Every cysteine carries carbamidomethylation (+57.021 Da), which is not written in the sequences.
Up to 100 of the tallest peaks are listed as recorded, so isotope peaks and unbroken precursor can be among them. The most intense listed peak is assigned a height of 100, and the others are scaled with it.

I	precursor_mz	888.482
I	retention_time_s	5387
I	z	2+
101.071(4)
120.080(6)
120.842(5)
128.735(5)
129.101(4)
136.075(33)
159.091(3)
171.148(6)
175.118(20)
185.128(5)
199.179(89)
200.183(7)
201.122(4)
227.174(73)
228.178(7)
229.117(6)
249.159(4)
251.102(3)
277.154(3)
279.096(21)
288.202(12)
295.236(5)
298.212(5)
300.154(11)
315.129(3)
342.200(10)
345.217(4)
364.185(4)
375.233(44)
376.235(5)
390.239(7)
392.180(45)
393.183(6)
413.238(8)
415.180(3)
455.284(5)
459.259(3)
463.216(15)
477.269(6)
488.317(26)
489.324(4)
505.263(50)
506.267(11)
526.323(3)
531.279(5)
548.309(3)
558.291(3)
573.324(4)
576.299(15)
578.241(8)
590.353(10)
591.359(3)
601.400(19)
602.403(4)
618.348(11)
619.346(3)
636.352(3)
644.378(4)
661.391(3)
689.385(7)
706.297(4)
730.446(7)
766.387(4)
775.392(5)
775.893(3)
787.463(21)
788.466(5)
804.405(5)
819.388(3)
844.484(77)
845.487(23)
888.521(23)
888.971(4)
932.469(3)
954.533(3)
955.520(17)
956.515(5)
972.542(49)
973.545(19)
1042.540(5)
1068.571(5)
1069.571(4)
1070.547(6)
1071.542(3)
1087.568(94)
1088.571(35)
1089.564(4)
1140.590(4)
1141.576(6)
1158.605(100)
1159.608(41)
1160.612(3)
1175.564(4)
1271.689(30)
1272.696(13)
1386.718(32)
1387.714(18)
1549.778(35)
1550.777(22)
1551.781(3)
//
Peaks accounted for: Q immonium = 101.071, Y immonium = 136.075, y1 = 175.118, int LA = 185.128, a2 = 199.179, a2 M+1 = 200.183, int LS = 201.122, b2 = 227.174, b2 M+1 = 228.178, int DL = 229.117, int IY-CO = 249.159, int YD-CO = 251.102, int IY = 277.154, int YD = 279.096, y2 = 288.202, int DLA = 300.154, int ADQ = 315.129, y3 = 375.233, y3 M+1 = 376.235, b3 = 390.239, int IYD = 392.180, int IYD M+1 = 393.183, int GEIL = 413.238, int DLAD = 415.180, int YDLA = 463.216, a4 = 477.269, y4 = 488.317, y4 M+1 = 489.324, b4 = 505.263, b4 M+1 = 506.267, a5 = 590.353, a5 M+1 = 591.359, y5 = 601.400, y5 M+1 = 602.403, b5 = 618.348, b5 M+1 = 619.346, y12^2 = 636.352, a6 = 661.391, b6 = 689.385, y6 = 730.446, y14-H2O^2 = 766.387, y14^2 = 775.392, y14^2 M+1 = 775.893, y7 = 787.463, y7 M+1 = 788.466, b7 = 804.405, y8 = 844.484, y8 M+1 = 845.487, b8 = 932.469, y9-H2O = 954.533, y9-NH3 = 955.520, y9 = 972.542, y9 M+1 = 973.545, y10-NH3 = 1070.547, y10-NH3 M+1 = 1071.542, y10 = 1087.568, y10 M+1 = 1088.571, y11-H2O = 1140.590, y11-NH3 = 1141.576, y11 = 1158.605, y11 M+1 = 1159.608, y11 M+2 = 1160.612, y12 = 1271.689, y12 M+1 = 1272.696, y13 = 1386.718, y13 M+1 = 1387.714, y14 = 1549.778, y14 M+1 = 1550.777, y14 M+2 = 1551.781
Plausible peptides:
  LIYDLADQGGEILSLR: firm, 99%
Modified residues: none
Molecular formula: C79H130N20O26
Monoisotopic mass: 1774.9465 Da
Share of listed intensity explained: 88%
Bonds covered: 14 of 15
Species: Marchantia polymorpha
Precursor neutral mass: 1774.949 Da

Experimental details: Sampled organism(s): Marchantia polymorpha. Conditions of this sample: run type: fraction series; material: thallus with rhizoids; pooled conditions: Tak-1, Tak-2, Mpfer-1, Mpmri-1; extract: strong cation exchange fractionation; fraction: SCX fraction 8. The digesting enzyme was trypsin. How were the spectra acquired? On Q Exactive Plus, using HCD.